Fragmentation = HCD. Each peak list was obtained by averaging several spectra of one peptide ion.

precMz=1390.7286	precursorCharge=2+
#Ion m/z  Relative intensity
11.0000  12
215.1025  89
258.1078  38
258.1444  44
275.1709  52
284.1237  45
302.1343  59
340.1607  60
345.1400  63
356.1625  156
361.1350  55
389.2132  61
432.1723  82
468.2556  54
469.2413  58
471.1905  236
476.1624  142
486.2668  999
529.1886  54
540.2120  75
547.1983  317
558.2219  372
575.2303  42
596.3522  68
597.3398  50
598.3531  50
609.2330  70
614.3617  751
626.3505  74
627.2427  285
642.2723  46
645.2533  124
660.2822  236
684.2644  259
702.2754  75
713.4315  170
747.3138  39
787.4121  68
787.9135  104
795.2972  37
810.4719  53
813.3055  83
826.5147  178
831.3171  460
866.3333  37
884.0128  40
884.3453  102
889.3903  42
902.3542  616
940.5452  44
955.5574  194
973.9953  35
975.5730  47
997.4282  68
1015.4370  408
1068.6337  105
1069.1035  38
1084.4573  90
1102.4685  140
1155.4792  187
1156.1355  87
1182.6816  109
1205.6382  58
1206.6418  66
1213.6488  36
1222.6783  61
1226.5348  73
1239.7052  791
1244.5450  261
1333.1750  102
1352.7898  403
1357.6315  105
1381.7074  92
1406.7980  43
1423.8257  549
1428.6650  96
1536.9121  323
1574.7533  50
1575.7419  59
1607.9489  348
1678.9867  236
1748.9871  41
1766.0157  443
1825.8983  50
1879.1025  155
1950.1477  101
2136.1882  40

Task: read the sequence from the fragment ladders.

For the precursor at m/z 1390.7286 in charge state 2+, the neutral mass is 2779.443 Da.

The y series is read from the C-terminus and starts from water plus a proton (19.018):
y2 275.1709: +256.1531 = possibly K + Q
y3 389.2132: +114.0423 = N
y4 486.2668: +97.0536 = P
y5 614.3617: +128.0949 = K
y6 713.4315: +99.0698 = V
y7 826.5147: +113.0832 = L/I
y8 955.5574: +129.0427 = E
y9 1068.6337: +113.0763 = L/I
y10 1182.6816: +114.0479 = N
y11 1239.7052: +57.0236 = G
y12 1352.7898: +113.0846 = L/I
y13 1423.8257: +71.0359 = A
y14 1536.9121: +113.0864 = L/I
y15 1607.9489: +71.0368 = A
y16 1678.9867: +71.0378 = A
y17 1766.0157: +87.0290 = S
y18 1879.1025: +113.0868 = L/I
y19 1950.1477: +71.0452 = A
Taking the last y ion from MH+ leaves 830.30 = a stretch of undetermined residues

b-ion series, N-terminus onward, starting at 1.007 (a proton):
b ion 356.1625: +355.1552 = a stretch of undetermined residues
b ion 471.1905: +115.0280 = D
b ion 558.2219: +87.0314 = S
b ion 645.2533: +87.0314 = S
b ion 702.2754: +57.0221 = G
b ion 831.3171: +129.0417 = E
b ion 902.3542: +71.0371 = A
b ion 1015.4370: +113.0828 = L/I
b ion 1102.4685: +87.0315 = S
b ion 1244.5450: +142.0765 = perhaps A + A
b ion 1357.6315: +113.0865 = L/I
b ion 1428.6650: +71.0335 = A
b ion 1825.8983: +397.2333 = a stretch of undetermined residues

That gives <355.1552>DSSGEALSAALALGNLELVKPN<256.1531>; these steps do not settle the rest. Mass does not tell L from I, so L stands for either.

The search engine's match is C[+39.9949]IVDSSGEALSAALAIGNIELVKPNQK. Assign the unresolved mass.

355.1552: C[+39.9949]IV, 355.157 by calculation
256.1531: QK, 256.154 by calculation
Peptide mass: 2779.443 Da (calculated).

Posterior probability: 99%
Explained peaks: {"y2": 275.1709, "y3": 389.2132, "y4": 486.2668, "y5": 614.3617, "y6": 713.4315, "y7": 826.5147, "y8": 955.5574, "y9": 1068.6337, "y10": 1182.6816, "y11": 1239.7052, "y12": 1352.7898, "y13": 1423.8257, "y14": 1536.9121, "y15": 1607.9489, "y16": 1678.9867, "y17": 1766.0157, "y18": 1879.1025, "y19": 1950.1477, "y19 2+": 975.5730, "y21": 2136.1882, "b3": 356.1625, "b4": 471.1905, "b5": 558.2219, "b6": 645.2533, "b7": 702.2754, "b8": 831.3171, "b9": 902.3542, "b10": 1015.4370, "b11": 1102.4685, "b13": 1244.5450, "b14": 1357.6315, "b15": 1428.6650, "b19": 1825.8983, "y2-NH3": 258.1444, "y4-H2O": 468.2556, "y4-NH3": 469.2413, "y5-NH3": 597.3398, "y11-NH3": 1222.6783, "y13-NH3": 1406.7980, "y17-NH3": 1748.9871, "b5-H2O": 540.2120, "b6-H2O": 627.2427, "b7-H2O": 684.2644, "b8-H2O": 813.3055, "b9-H2O": 884.3453, "b10-H2O": 997.4282, "b11-H2O": 1084.4573, "b13-H2O": 1226.5348, "VD internal": 215.1025, "GEA internal": 258.1078, "VDS-H2O internal": 284.1237, "VDS internal": 302.1343, "PNQ internal": 340.1607, "SGEA internal": 345.1400, "SSGE internal": 361.1350}